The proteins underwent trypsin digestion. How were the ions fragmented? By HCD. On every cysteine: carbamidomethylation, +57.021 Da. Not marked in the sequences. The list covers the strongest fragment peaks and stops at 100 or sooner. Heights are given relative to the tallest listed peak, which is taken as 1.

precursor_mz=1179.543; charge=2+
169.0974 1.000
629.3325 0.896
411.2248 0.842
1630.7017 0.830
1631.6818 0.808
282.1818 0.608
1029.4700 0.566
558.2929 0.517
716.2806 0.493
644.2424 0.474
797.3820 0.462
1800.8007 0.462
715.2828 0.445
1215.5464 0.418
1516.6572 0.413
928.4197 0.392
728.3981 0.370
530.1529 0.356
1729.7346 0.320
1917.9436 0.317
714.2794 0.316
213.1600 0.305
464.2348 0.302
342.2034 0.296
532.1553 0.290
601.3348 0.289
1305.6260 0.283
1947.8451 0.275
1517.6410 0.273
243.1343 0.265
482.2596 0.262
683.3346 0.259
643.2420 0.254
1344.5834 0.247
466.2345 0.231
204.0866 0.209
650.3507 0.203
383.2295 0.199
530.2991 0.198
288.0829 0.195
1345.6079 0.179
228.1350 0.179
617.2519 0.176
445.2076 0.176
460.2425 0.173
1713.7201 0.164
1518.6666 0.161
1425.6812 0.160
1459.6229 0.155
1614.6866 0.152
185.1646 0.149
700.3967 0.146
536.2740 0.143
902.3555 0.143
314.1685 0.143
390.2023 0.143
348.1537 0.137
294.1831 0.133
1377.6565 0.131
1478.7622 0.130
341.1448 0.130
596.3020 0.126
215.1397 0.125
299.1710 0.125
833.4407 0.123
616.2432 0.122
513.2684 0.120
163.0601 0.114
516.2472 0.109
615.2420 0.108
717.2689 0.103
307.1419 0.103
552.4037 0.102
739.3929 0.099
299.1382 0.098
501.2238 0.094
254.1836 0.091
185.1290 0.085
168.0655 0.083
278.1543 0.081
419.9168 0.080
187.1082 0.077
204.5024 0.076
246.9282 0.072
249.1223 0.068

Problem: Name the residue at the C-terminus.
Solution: Lysine (K)

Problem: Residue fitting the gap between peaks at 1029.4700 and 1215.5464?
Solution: For a gap of 186.0764, the match is tryptophan (W), with residue mass 186.0793.

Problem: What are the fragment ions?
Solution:
m/z 169.0974: b2
m/z 185.1290: internal AL
m/z 215.1397: internal LE-CO
m/z 243.1343: internal LE
m/z 249.1223: internal TF
m/z 254.1836: a3
m/z 282.1818: b3
m/z 294.1831: y2
m/z 348.1537: internal EFA
m/z 383.2295: a4
m/z 390.2023: internal LEF
m/z 411.2248: b4
m/z 482.2596: y4
m/z 530.2991: a5
m/z 558.2929: b5
m/z 596.3020: y5
m/z 601.3348: a6
m/z 629.3325: b6
m/z 683.3346: y6
m/z 728.3981: b7
m/z 797.3820: y7
m/z 928.4197: y8
m/z 1029.4700: y9
m/z 1215.5464: y10
m/z 1344.5834: y11
m/z 1459.6229: y12
m/z 1516.6572: y13
m/z 1630.7017: y14
m/z 1729.7346: y15
m/z 1800.8007: y16
m/z 1947.8451: y17

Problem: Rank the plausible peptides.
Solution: PALEFAVNGDEWTMNSNSTFK
Confidence: secure

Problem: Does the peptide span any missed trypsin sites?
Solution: The peptide contains none.

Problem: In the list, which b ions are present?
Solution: b2, b3, b4, b5, b6 and b7.

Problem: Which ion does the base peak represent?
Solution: The peak at m/z 169.0974 is b2: the first 2 residues (PA), charge 1+.

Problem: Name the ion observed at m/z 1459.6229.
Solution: The annotation at m/z 1459.6229 is y12, which stands for the last 12 residues (DEWTMNSNSTFK), charge 1+.